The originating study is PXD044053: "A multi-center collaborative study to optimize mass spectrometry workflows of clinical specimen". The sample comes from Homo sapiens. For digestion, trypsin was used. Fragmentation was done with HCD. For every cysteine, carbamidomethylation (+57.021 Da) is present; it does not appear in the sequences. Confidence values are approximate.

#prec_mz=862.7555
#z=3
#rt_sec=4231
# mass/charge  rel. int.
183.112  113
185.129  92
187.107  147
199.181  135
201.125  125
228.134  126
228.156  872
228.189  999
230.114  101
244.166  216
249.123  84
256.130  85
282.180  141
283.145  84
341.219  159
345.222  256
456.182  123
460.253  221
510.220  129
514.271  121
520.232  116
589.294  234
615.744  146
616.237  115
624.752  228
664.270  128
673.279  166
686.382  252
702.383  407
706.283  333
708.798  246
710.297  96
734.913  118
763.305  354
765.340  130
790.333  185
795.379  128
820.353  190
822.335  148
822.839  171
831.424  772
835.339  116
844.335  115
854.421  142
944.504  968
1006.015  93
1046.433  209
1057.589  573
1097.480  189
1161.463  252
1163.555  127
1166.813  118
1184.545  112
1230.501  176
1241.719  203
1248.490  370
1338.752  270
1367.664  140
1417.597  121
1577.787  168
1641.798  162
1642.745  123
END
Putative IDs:
1. RDTM[+15.9949]ADGPWDSPALILELEDAVR [high]
Calculated mass: 2585.2432 Da
Bond coverage: 14 of 22
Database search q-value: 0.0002
Protein: Neuronal pentraxin receptor (NPTXR, O95502)
Protein's organism: Homo sapiens
Explained peaks: 185.129: int AL | 256.130: int SPA | 282.180: int PAL | 345.222: y3 | 460.253: y4 | 589.294: y5 | 615.744: b11-18^2 | 616.237: b11-17^2 | 624.752: b11^2 | 664.270: b12-18^2 | 673.279: b12^2 | 702.383: y6 | 706.283: b6 | 708.798: b13^2 | 763.305: b7 | 765.340: b14^2 | 831.424: y7 | 944.504: y8 | 1046.433: b9 | 1057.589: y9 | 1161.463: b10 | 1230.501: b11-18 | 1241.719: y11 | 1248.490: b11 | 1338.752: y12 | 1642.745: b15